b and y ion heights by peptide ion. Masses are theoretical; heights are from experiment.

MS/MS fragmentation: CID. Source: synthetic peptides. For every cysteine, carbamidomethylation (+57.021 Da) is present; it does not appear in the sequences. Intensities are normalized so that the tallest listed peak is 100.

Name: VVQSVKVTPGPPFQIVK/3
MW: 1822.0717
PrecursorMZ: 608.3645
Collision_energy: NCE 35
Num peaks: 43
180.136 1 y_3 2+
199.144 6 b_2
244.166 1 y_4 2+
246.181 1 y_2
321.203 1 b_6 2+
327.203 6 b_3
359.265 2 y_3
366.226 1 y_6 2+
414.753 35 y_7 2+
421.261 5 b_8 2+
443.263 2 y_8 2+
469.787 3 b_9 2+
487.324 2 y_4
491.790 53 y_9 2+
498.298 6 b_10 2+
513.303 7 b_5
542.313 40 y_10 2+
546.824 6 b_11 2+
595.351 4 b_12 2+
634.392 2 y_5
641.398 2 b_6
655.895 12 y_12 2+
705.429 13 y_13 2+
731.445 16 y_6
740.466 10 b_7
748.945 48 y_14 2+
789.456 6 b_15 2+
812.975 100 y_15 2+
828.498 12 y_7
838.990 5 b_16 2+
841.514 34 b_8
862.509 5 y_16 2+
885.519 5 y_8
938.567 1 b_9
982.572 11 y_9
995.588 10 b_10
1083.620 1 y_10
1182.688 1 y_11
1189.694 1 b_12
1336.762 1 b_13
1409.851 1 y_13
1464.821 1 b_14
1624.942 1 y_15

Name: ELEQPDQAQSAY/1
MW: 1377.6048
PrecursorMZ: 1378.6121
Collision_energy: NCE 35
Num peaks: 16
468.209 2 y_4
500.235 1 b_4
539.246 1 y_5
597.288 1 b_5
667.305 5 y_6
712.315 2 b_6
782.332 4 y_7
840.373 16 b_7
879.384 100 y_8
911.411 30 b_8
1007.443 20 y_9
1039.469 40 b_9
1126.501 27 b_10
1136.485 10 y_10
1197.538 90 b_11
1249.570 1 y_11

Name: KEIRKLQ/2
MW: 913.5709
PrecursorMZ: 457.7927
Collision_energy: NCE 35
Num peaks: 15
147.076 98 y_1
258.145 19 b_2
260.160 76 y_2
264.169 3 b_4 2+
328.216 30 b_5 2+
329.224 34 y_5 2+
371.229 48 b_3
388.255 17 y_3
393.745 69 y_6 2+
527.330 20 b_4
544.357 22 y_4
655.425 44 b_5
657.441 19 y_5
768.509 100 b_6
786.483 84 y_6

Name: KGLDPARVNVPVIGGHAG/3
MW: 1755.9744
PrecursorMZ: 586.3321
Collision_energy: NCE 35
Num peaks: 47
171.082 1 y_4 2+
186.124 1 b_2
256.135 1 y_6 2+
256.147 1 b_5 2+
284.135 5 y_3
299.208 3 b_3
305.669 1 y_7 2+
341.157 3 y_4
354.195 8 y_8 2+
369.716 2 b_7 2+
398.178 14 y_5
403.730 1 y_9 2+
414.235 41 b_4
419.251 2 b_8 2+
476.272 6 b_9 2+
510.285 5 y_11 2+
511.262 29 y_6
511.287 29 b_5
525.806 19 b_10 2+
574.333 15 b_11 2+
588.336 1 y_12 2+
610.331 6 y_7
623.854 9 y_13 2+
623.867 9 b_12 2+
672.381 87 y_14 2+
680.409 17 b_13 2+
707.383 32 y_8
729.894 11 y_15 2+
737.430 38 b_15 2+
786.436 6 y_16 2+
805.960 12 b_16 2+
806.452 23 y_9
814.947 100 y_17 2+
837.494 2 b_8
841.478 3 b_17 2+
920.495 1 y_10
951.537 1 b_9
1019.563 1 y_11
1050.605 6 b_10
1147.658 1 b_11
1175.664 1 y_12
1246.702 1 y_13
1246.727 1 b_12
1343.754 1 y_14
1416.832 1 b_14
1458.781 1 y_15
1473.854 1 b_15

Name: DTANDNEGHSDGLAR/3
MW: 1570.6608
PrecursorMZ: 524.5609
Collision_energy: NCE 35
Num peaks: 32
175.119 1 y_1
208.634 1 y_4 2+
217.082 7 b_2
246.156 1 y_2
266.148 1 y_5 2+
288.119 1 b_3
309.664 1 y_6 2+
359.240 1 y_3
378.193 1 y_7 2+
402.162 2 b_4
406.704 8 y_8 2+
416.262 2 y_4
471.225 3 y_9 2+
517.189 1 b_5
521.197 1 b_10 2+
528.247 2 y_10 2+
531.289 1 y_5
578.711 1 b_11 2+
585.760 17 y_11 2+
607.221 1 b_12 2+
618.321 2 y_6
631.232 1 b_6
642.782 56 y_12 2+
663.763 1 b_13 2+
678.300 100 y_13 2+
728.824 1 y_14 2+
755.379 1 y_7
760.274 1 b_7
812.401 1 y_8
817.296 1 b_8
941.444 1 y_9
1055.486 1 y_10

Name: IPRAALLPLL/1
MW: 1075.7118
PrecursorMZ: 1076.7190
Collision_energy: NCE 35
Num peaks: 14
342.239 2 y_3
367.245 4 b_3
438.282 3 b_4
455.323 2 y_4
509.319 4 b_5
568.407 1 y_5
622.404 16 b_6
639.444 1 y_6
710.481 1 y_7
735.488 31 b_7
832.540 4 b_8
866.582 65 y_8
945.624 31 b_9
963.635 100 y_9